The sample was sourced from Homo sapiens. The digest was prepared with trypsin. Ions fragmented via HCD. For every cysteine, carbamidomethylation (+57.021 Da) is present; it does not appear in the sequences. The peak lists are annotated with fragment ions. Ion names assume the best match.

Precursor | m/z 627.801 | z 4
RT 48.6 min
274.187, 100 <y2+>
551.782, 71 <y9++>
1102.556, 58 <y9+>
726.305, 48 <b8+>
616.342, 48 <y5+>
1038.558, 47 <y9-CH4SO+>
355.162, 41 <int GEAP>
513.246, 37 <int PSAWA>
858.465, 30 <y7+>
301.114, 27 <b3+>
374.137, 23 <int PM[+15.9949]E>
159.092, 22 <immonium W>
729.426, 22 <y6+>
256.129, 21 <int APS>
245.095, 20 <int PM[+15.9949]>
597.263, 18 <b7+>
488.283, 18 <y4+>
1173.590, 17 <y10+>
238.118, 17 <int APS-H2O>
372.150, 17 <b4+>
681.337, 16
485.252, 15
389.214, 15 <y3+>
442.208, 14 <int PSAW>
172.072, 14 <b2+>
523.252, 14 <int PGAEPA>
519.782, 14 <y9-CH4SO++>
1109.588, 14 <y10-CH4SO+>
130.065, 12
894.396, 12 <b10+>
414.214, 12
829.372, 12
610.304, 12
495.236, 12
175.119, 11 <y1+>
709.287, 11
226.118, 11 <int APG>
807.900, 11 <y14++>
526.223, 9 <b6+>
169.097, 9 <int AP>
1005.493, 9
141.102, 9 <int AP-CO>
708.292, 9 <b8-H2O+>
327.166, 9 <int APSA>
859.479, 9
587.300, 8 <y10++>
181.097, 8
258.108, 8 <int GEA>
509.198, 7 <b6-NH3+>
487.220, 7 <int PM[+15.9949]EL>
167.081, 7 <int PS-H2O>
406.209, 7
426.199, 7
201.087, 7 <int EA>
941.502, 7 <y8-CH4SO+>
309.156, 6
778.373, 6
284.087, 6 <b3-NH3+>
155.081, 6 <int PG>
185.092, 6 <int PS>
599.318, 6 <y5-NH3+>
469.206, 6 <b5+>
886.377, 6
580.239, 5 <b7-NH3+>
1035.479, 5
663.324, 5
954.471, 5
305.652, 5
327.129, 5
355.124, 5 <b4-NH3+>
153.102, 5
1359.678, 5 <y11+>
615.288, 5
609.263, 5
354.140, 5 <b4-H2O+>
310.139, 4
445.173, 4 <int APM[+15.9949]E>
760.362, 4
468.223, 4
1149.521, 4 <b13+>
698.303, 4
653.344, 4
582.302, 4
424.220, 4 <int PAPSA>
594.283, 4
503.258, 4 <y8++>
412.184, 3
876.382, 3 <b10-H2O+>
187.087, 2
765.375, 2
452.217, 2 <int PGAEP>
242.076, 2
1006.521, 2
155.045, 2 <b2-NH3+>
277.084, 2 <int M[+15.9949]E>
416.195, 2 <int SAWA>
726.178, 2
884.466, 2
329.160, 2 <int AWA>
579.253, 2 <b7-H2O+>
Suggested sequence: NGEAPGAEPAPSAWAPM[+15.9949]ELQVDVR (secure, 99%)
Calculated mass: 2507.1751 Da | Share of listed intensity explained: 81% | Backbone bonds with an ion: 19 of 23 | Taxon: Homo sapiens | Precursor neutral mass: 2507.175 Da | Residues whose order the peaks leave open: N1-G2, P9-A10, P11-A13